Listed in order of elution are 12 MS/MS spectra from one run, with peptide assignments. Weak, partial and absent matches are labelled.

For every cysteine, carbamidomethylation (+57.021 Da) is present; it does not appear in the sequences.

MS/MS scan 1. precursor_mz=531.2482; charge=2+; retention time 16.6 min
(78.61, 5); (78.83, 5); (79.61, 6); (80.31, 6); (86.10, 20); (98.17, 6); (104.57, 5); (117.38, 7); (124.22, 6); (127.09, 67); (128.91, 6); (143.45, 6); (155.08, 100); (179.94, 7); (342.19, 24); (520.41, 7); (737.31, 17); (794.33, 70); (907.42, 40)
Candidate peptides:
1. GPLGGCCGGVK [85%]
Assigned peaks:
  737.31 y_7+
  794.33 y_8+
  907.42 y_9+
  155.08 b_2+
  127.09 a_2+
  86.10 Imm-L/I

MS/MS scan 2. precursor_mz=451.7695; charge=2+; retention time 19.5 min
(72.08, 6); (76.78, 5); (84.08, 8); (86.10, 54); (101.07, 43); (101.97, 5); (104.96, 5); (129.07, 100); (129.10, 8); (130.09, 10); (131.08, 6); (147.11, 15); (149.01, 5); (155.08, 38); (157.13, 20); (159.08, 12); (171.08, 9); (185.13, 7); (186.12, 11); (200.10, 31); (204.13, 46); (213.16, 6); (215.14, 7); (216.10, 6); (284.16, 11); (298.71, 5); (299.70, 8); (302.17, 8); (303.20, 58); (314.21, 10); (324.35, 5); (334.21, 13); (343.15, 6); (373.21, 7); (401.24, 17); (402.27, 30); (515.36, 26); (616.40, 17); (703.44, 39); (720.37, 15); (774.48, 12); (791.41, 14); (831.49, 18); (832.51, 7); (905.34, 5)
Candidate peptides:
1. QASTVVIGK [95%]
Assigned peaks:
  147.11 y_1+
  204.13 y_2+
  515.36 y_5+
  616.40 y_6+
  703.44 y_7+
  774.48 y_8+
  200.10 b_2+
  129.10 y_1-H2O+
  130.09 y_1-NH3+
  186.12 y_2-H2O+
  299.70 y_6-H2O++
  101.07 a_1+
  72.08 Imm-V
  84.08 Imm-K-NH3
  86.10 Imm-L/I

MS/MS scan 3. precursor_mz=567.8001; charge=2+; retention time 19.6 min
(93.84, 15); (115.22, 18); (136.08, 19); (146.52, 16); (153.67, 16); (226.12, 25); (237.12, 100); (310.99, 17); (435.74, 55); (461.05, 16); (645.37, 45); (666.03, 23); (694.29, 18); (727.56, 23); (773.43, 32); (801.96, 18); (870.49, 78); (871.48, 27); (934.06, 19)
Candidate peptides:
1. TYPQQAGTIR [85%]
Assigned peaks:
  645.37 y_6+
  773.43 y_7+
  870.49 y_8+
  435.74 y_8++
  237.12 a_2+
  226.12 int(PQ)
  136.08 Imm-Y

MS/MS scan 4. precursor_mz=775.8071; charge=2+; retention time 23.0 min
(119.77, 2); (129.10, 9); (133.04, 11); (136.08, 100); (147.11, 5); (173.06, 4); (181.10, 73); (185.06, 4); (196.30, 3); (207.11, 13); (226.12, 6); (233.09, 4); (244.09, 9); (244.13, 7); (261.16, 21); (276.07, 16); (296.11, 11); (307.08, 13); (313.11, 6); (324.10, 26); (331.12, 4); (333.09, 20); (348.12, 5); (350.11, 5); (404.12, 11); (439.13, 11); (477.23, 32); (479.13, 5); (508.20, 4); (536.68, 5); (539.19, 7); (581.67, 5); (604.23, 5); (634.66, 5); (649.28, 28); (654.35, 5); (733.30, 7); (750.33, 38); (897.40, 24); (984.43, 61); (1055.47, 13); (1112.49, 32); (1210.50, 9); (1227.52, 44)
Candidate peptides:
1. YCDGASFTGDSENK [99%]
Assigned peaks:
  147.11 y_1+
  261.16 y_2+
  477.23 y_4+
  649.28 y_6+
  750.33 y_7+
  897.40 y_8+
  984.43 y_9+
  1055.47 y_10+
  1112.49 y_11+
  1227.52 y_12+
  324.10 b_2+
  439.13 b_3+
  129.10 y_1-H2O+
  244.13 y_2-NH3+
  733.30 y_7-NH3+
  296.11 a_2+
  173.06 int(DG)
  244.09 int(EN)
  276.07 int(CD)
  333.09 int(CDG)
  404.12 int(CDGA)
  133.04 Imm-C(cam)
  136.08 Imm-Y

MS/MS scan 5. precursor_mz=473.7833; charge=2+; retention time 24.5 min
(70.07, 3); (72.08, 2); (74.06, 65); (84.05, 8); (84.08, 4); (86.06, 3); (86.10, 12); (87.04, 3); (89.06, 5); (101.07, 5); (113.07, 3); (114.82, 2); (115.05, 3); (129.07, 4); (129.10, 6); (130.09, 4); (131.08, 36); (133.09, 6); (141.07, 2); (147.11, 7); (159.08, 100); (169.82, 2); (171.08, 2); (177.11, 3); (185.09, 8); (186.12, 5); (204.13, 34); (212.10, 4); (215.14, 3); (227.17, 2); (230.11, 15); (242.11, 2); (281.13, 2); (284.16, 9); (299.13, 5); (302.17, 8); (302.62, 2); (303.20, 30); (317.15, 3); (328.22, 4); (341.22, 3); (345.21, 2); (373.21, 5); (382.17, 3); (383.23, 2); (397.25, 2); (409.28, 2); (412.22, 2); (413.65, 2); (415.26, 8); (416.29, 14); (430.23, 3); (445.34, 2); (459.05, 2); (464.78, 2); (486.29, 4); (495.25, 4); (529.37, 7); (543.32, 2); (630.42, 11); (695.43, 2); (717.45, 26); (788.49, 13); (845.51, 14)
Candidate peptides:
1. TGASTLIVGK [99%]
Assigned peaks:
  147.11 y_1+
  204.13 y_2+
  303.20 y_3+
  416.29 y_4+
  529.37 y_5+
  630.42 y_6+
  717.45 y_7+
  788.49 y_8+
  845.51 y_9+
  159.08 b_2+
  230.11 b_3+
  317.15 b_4+
  129.10 y_1-H2O+
  130.09 y_1-NH3+
  186.12 y_2-H2O+
  141.07 b_2-H2O+
  212.10 b_3-H2O+
  299.13 b_4-H2O+
  74.06 a_1+
  131.08 a_2+
  464.78 precursor-H2O++
  101.07 int(GA-CO)
  129.07 int(GA)
  215.14 int(TL)
  227.17 int(LI)
  284.16 int(STL-H2O)
  302.17 int(STL)
  328.22 int(TLI)
  373.21 int(ASTL)
  415.26 int(STLI)
  72.08 Imm-V
  84.08 Imm-K-NH3
  86.10 Imm-L/I

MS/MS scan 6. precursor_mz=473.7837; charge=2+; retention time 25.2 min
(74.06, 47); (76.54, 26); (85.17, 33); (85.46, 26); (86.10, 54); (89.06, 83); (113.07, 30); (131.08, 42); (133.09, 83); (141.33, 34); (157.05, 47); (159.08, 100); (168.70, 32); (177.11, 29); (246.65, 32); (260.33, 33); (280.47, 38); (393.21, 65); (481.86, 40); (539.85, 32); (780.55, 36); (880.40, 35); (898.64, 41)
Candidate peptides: not identified

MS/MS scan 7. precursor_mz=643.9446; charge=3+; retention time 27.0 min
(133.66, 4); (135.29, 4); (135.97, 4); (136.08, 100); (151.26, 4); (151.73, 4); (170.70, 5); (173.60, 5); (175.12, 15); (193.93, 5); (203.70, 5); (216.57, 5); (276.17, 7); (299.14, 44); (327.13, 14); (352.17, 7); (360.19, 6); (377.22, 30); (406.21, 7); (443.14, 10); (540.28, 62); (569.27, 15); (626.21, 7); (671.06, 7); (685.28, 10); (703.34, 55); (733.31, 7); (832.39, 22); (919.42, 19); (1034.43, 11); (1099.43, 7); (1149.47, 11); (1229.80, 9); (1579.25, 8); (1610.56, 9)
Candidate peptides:
1. YYKNPDDDSEYYTTR [99%]
Assigned peaks:
  175.12 y_1+
  276.17 y_2+
  377.22 y_3+
  540.28 y_4+
  703.34 y_5+
  352.17 y_5++
  832.39 y_6+
  919.42 y_7+
  1034.43 y_8+
  1149.47 y_9+
  327.13 b_2+
  569.27 b_4+
  360.19 y_3-NH3+
  299.14 a_2+
  443.14 int(PDDD)
  136.08 Imm-Y

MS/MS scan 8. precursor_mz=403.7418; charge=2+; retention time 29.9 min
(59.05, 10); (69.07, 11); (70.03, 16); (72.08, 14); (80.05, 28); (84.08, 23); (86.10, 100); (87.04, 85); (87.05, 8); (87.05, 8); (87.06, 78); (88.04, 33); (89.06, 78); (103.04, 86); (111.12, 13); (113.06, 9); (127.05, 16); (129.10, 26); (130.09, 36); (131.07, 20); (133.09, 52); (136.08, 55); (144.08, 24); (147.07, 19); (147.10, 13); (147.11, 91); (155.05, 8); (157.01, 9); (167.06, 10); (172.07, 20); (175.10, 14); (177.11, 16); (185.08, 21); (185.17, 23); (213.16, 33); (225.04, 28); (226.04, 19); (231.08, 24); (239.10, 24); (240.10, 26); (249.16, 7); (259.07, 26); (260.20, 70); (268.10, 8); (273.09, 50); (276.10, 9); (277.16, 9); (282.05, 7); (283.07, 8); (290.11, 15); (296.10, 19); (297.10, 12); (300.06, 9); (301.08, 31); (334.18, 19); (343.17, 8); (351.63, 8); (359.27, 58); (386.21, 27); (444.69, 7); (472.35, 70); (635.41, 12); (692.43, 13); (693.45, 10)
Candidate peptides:
1. NGYIVIK [95%]
Assigned peaks:
  147.11 y_1+
  260.20 y_2+
  359.27 y_3+
  472.35 y_4+
  635.41 y_5+
  692.43 y_6+
  172.07 b_2+
  129.10 y_1-H2O+
  130.09 y_1-NH3+
  155.05 b_2-NH3+
  87.06 a_1+
  144.08 a_2+
  334.18 int(GYI)
  72.08 Imm-V
  84.08 Imm-K-NH3
  86.10 Imm-L/I
  136.08 Imm-Y

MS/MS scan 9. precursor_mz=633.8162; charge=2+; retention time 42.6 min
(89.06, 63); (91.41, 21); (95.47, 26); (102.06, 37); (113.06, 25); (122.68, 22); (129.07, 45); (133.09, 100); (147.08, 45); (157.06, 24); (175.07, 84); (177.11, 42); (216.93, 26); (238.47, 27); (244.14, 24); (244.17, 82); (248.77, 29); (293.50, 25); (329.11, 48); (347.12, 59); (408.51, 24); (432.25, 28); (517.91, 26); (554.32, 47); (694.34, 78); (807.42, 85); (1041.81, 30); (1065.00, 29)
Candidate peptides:
1. SSGDILFDTSPK [95%]
Assigned peaks:
  244.17 y_2+
  432.25 y_4+
  694.34 y_6+
  807.42 y_7+
  175.07 b_2+
  347.12 b_4+
  157.06 b_2-H2O+
  329.11 b_4-H2O+
  147.08 a_2+

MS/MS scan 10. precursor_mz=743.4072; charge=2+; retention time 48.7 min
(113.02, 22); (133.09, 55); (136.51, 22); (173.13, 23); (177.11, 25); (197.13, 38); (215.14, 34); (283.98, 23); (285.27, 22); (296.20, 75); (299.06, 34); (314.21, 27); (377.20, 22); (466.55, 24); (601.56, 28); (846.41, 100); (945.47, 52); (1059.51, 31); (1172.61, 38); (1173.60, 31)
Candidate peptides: no peptide assigned

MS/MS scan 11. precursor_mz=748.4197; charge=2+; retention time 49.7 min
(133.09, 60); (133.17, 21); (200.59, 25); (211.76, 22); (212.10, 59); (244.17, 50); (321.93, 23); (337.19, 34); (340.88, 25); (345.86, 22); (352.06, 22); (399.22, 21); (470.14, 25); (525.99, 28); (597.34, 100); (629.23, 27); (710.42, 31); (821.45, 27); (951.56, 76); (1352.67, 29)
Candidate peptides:
1. LGPNYLQLPANAPK [90%]
Assigned peaks:
  244.17 y_2+
  597.34 y_6+
  710.42 y_7+
  951.56 y_9+
  821.45 y_8-NH3+

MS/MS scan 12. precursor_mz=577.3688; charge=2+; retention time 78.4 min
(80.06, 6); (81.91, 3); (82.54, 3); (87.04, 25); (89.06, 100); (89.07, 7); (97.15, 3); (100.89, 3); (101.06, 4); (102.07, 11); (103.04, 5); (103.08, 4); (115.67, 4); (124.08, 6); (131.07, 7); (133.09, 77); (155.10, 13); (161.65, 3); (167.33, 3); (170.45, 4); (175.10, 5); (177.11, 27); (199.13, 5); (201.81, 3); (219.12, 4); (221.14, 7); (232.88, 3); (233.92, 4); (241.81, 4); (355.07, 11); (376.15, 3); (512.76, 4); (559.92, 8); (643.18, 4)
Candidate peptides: no confident match

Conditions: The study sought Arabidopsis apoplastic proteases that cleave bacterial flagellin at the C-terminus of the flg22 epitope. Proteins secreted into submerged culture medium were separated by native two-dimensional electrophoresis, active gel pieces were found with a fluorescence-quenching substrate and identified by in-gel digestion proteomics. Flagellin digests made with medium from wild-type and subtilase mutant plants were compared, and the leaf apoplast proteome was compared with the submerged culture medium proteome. Protease: trypsin. Instrument: Q Exactive; fragmentation: HCD.